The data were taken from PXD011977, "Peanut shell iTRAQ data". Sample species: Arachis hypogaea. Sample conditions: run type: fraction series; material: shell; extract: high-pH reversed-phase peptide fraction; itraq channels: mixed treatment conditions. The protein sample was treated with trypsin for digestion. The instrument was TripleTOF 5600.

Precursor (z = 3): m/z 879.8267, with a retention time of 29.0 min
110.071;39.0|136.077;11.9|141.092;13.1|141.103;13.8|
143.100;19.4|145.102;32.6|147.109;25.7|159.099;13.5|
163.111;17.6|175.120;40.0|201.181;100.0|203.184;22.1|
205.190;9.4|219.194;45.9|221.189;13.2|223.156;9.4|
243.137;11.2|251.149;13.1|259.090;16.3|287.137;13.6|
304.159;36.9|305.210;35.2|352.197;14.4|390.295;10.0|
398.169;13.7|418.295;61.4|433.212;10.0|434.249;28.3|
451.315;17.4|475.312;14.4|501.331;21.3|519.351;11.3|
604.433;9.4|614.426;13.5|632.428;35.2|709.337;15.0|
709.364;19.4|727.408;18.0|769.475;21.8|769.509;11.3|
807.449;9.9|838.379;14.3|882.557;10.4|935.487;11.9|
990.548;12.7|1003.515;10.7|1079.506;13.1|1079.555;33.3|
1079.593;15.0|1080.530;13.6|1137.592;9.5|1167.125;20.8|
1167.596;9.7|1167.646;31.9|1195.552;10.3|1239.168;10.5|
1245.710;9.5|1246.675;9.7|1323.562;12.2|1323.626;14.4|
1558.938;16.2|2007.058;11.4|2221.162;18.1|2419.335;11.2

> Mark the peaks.
* 175.120 = y1 +R
* 304.159 = y2 +E
* 433.212 = y3 +E
* 709.364 = y5 +YL
* 838.379 = y6 +E
* 1079.555 = y8 +QL
* 1323.626 = y10 +ED
* 1003.515 = y13²⁺ +HLK[iTRAQ8plex]
* 418.295 = b1 +[iTRAQ8plex]-I
* 519.351 = b2 +T
* 632.428 = b3 +L
* 769.475 = b4 +H
* 882.557 = b5 +L
* 1558.938 = b8 +K[iTRAQ8plex]ED
* 1167.646 = b14²⁺
* 287.137 = y2-NH3
* 501.331 = b2-H2O
* 614.426 = b3-H2O
* 390.295 = a1
* 604.433 = a3
* 352.197 = int. TLH
* 110.071 = H immonium
* 136.077 = Y immonium
* 305.210 = cleaved tag

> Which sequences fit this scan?
[iTRAQ8plex]-ITLHLK[iTRAQ8plex]EDQLEYLEER - 0.99

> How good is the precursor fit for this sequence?
Against the calculated m/z of 879.8284, the error is -2.0 ppm.